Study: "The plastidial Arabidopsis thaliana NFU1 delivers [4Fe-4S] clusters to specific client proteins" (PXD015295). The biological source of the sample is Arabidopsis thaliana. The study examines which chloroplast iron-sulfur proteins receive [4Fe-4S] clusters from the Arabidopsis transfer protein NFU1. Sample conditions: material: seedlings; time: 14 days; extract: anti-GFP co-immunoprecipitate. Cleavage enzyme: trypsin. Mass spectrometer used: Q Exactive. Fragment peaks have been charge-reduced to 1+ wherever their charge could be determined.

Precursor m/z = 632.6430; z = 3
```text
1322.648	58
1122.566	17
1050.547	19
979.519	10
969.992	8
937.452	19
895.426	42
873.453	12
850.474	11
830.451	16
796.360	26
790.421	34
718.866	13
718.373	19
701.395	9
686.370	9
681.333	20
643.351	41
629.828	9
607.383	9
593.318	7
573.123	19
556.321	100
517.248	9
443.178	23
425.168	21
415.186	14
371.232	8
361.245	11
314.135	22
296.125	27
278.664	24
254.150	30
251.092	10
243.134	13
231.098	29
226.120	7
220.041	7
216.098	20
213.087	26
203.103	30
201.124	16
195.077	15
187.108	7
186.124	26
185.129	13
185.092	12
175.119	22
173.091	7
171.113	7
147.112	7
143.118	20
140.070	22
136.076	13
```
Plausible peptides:
  ETTEIAEGKM(ox)FSPGNLR [99%]
Molecular formula: C80H130N22O29S
Precursor error: -1.2 ppm
Intensity explained: 55%
Backbone bonds with an ion: 9 of 16
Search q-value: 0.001
Order not shown by the fragments: E1-T2, T3-E4, A6-E7, G8-K9, P13-L16
Assignments: 556.321 = y5, 1322.648 = y12, 643.351 = y6, 790.421 = y7, 203.103 = a2, 231.098 = b2, 213.087 = b2-H2O, 186.124 = internal GK, 796.360 = b15-NH3++, 278.664 = y5++, 443.178 = b4-H2O, 314.135 = b3-H2O, 175.119 = y1, 718.373 = y13++, 937.452 = y8, 1122.566 = y10, 185.129 = internal IA, 243.134 = internal EI, 185.092 = internal SP, 873.453 = y8-CH4SO, 686.370 = y13-CH4SO++